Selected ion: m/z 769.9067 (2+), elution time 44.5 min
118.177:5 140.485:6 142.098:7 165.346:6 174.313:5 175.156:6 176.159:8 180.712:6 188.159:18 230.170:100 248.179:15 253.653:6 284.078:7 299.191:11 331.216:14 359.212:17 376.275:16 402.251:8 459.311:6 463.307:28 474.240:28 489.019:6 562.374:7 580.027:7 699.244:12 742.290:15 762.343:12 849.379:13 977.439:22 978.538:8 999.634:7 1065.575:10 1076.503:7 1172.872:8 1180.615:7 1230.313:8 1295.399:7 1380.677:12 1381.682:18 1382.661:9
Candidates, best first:
1) (+229.16)-EDSSNSQVSK(+229.16)	99%
Modified residues: a TMT 6/10/11-plex tag on the N-terminus and a TMT 6/10/11-plex tag on K10
Theoretical neutral mass: 1537.7990 Da
Error: -0.1 ppm
Share of listed intensity explained: 54%
Cleavages seen: 8 of 9
From protein: EF-hand calcium-binding domain-containing protein 14 (EFCAB14, O75071)
Residues: 360-369
Protein's organism: Homo sapiens
Observed mass: 1537.799 Da
Order taken from the database: S4-N5
Assignments: 376.275 (y1) | 463.307 (y2) | 562.374 (y3) | 978.538 (y7) | 1065.575 (y8) | 359.212 (b1) | 474.240 (b2) | 762.343 (b5) | 849.379 (b6) | 977.439 (b7) | 1076.503 (b8) | 331.216 (a1) | 230.170 (whole tag)

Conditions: This one is from Homo sapiens. Conditions of this sample: strain: KKU-213; material: biliary tract cancer cells; extract: whole proteome. Digestion enzyme: trypsin. Spectra from Q Exactive.